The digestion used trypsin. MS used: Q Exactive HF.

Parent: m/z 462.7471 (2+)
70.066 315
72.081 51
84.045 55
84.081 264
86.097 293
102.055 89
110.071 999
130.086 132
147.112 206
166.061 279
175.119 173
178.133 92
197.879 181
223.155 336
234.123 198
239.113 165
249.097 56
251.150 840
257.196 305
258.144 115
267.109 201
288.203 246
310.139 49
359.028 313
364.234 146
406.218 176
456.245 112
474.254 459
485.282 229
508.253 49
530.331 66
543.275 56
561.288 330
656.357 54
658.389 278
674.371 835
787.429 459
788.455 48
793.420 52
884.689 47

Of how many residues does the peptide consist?
The peptide has 7 residues.

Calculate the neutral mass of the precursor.
Evaluating 2 × (m/z − 1.00728) gives 923.480 Da.

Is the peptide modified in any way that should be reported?
No reportable modification.

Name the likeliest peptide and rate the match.
#1 HEQLEIR	99%

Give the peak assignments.
84.045: E-18 immonium | 86.097: L/I immonium | 102.055: E immonium | 110.071: H immonium | 175.119: y1 | 239.113: a2 | 249.097: b2-18 | 267.109: b2 | 288.203: y2 | 508.253: b4 | 530.331: y4 | 658.389: y5 | 787.429: y6
Further peaks fit a co-eluting peptide: LHLSPTEK, charge 2, m/z 462.76; its peaks: 147.112: y1 | 251.150: b2 | 364.234: b3 | 474.254: y4 | 561.288: y5 | 674.371: y6